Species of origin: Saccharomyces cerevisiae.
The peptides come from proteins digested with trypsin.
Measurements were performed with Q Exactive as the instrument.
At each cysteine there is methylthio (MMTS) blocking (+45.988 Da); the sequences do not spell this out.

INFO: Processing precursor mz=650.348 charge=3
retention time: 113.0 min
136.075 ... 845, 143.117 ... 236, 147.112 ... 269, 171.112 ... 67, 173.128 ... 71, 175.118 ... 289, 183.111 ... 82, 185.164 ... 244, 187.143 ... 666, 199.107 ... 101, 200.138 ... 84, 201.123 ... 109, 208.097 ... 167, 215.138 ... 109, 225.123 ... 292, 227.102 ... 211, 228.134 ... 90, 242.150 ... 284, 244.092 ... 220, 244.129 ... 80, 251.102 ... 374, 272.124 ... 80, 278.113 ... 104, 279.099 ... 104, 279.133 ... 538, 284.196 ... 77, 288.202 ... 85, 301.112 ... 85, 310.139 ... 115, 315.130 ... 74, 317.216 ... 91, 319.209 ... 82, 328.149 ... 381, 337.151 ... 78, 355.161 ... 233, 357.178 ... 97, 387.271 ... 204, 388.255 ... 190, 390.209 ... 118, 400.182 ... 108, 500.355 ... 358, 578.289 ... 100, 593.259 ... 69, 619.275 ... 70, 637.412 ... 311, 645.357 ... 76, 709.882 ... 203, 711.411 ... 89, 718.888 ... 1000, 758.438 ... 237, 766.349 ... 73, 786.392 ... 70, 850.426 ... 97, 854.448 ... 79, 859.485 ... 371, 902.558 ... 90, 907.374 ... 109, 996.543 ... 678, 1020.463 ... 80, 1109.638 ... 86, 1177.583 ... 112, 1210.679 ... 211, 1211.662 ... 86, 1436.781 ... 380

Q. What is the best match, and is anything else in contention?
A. LQDGVPETIHTLQEAGIK (almost certain)

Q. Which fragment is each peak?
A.
| m/z | ion |
|---|---|
| 718.888 | y13++ |
| 996.543 | y9 |
| 328.149 | internal PET |
| 1436.781 | y13 |
| 859.485 | y8 |
| 225.123 | b2-NH3 |
| 242.150 | b2 |
| 147.112 | y1 |
| 758.438 | y7 |
| 1210.679 | y11 |
| 709.882 | y13-H2O++ |
| 388.255 | y4 |
| 310.139 | internal PET-H2O |
| 400.182 | internal QDGV |
| 578.289 | internal PETIH |
| 357.178 | b3 |
| 317.216 | y3 |
| 1109.638 | y10 |
| 301.112 | internal QDG |
| 272.124 | internal DGV |
| 854.448 | y16++ |
| 645.357 | y6 |

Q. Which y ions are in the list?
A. y1, y3, y4, y6, y7, y8, y9, y10, y11, y13 and y16.

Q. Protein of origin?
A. Phospholipid-transporting ATPase DRS2 (DRS2, P39524), residues 813 to 830.